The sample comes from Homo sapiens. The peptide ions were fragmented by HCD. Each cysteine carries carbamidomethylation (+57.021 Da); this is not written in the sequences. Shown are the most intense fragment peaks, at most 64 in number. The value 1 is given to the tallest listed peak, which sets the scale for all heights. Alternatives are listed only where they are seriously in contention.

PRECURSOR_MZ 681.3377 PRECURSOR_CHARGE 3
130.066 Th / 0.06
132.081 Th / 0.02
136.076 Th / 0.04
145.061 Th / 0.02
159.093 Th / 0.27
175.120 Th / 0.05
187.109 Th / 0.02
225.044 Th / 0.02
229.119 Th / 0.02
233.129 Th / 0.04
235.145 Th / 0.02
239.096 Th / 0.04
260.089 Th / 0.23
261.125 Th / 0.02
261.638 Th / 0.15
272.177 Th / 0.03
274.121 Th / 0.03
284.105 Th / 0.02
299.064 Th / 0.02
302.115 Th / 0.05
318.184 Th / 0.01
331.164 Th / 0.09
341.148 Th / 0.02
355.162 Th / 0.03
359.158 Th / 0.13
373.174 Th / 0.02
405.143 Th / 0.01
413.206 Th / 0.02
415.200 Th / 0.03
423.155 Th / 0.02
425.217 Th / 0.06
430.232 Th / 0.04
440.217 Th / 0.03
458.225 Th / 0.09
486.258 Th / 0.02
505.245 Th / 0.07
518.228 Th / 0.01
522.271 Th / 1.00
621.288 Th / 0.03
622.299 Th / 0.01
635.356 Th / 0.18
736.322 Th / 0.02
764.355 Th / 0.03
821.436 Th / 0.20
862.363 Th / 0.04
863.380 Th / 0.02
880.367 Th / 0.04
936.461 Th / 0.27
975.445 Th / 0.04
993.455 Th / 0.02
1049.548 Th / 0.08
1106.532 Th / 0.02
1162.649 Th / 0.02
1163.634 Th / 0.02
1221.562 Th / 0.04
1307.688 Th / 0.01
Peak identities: 175.120 [y1 +R], 425.217 [y3 +YS], 522.271 [y4 +P], 261.638 [y4^2], 635.356 [y5 +L], 318.184 [y5^2], 821.436 [y6 +W], 936.461 [y7 +D], 1049.548 [y8 +I], 145.061 [b2 +SG], 260.089 [b3 +D], 359.158 [b4 +V], 458.225 [b5 +V], 621.288 [b6 +Y], 736.322 [b7 +D], 880.367 [b9 +GS], 993.455 [b10 +L], 1106.532 [b11 +I], 1221.562 [b12 +D], 505.245 [y4-NH3], 341.148 [b4-H2O], 440.217 [b5-H2O], 862.363 [b9-H2O], 975.445 [b10-H2O], 331.164 [a4], 430.232 [a5], 229.119 [internal-ID], 233.129 [internal-PY-CO], 261.125 [internal-PY], 274.121 [internal-DW-CO], 302.115 [internal-DW], 373.174 [internal-DGSL], 415.200 [internal-IDW], 423.155 [internal-YDGS], 136.076 [imm Y], 159.093 [imm W]
Top hit: SGDVVYDGSLIDWLPYSR [0.99]
Calculated mass: 2040.9793 Da
Error: +5.9 ppm
Cleavages seen: 14 of 17
Order not fixed by the main ion series: S1-G2, G8-S9, Y16-S17